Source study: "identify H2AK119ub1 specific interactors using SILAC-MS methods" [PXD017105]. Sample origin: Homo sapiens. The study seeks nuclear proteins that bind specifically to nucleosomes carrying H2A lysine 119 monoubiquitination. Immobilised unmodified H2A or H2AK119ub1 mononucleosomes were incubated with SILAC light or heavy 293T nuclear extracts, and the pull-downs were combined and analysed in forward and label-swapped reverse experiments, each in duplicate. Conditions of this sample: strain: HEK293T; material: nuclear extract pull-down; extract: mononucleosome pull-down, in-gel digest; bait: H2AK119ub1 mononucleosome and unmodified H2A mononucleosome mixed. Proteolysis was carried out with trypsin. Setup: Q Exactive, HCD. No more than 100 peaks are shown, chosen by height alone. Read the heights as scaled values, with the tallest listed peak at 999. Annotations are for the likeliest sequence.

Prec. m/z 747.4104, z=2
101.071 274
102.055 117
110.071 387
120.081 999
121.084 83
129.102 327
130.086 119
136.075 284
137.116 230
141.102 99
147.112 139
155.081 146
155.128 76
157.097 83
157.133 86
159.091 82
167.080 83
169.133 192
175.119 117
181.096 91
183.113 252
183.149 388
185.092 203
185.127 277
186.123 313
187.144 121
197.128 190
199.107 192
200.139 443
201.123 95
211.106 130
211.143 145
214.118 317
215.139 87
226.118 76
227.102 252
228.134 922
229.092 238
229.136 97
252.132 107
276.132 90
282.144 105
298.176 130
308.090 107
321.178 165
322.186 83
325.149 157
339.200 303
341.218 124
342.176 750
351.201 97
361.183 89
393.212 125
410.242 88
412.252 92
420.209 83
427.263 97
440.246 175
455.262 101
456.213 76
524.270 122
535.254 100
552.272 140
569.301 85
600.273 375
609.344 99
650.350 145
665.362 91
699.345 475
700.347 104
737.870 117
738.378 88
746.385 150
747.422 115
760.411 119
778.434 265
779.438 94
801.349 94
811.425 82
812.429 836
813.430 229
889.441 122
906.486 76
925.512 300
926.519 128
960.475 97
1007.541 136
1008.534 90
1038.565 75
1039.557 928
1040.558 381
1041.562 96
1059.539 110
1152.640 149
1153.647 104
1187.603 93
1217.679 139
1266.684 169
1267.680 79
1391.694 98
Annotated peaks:
1039.557: y9
228.134: b2
812.429: y7
342.176: b3
699.345: y6
200.139: a2
1040.558: y9+i
600.273: y5
339.200: y3
925.512: y8
185.127: y1
229.092: int(NN)
813.430: y7+i
199.107: int(TP)
440.246: y4
1266.684: y11
325.149: b3-17
1152.640: y10
155.081: int(PG)
552.272: b5-17
211.106: b2-17
926.519: y8+i
341.218: int(INI)
700.347: y6+i
1153.647: y10+i
455.262: b4
427.263: a4
229.136: b2+i
1041.562: y9+2i
665.362: b6-17
181.096: int(TP-18)
569.301: b5
1267.680: y11+i
Rank 1: INNINILVC(cam)TPGR(+10) (confidence 0.99)
PTMs: carbamidomethylation on C9 and a heavy SILAC label on R13
Chemical formula: C57[13C]6H110N16[15N]4O19S
Bonds covered: 10 of 12
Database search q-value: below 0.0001
From protein: Probable ATP-dependent RNA helicase DDX10 (DDX10, Q13206)
Observed mass: 1492.806 Da
Stretches of unproven order: I1-N2, P11-G12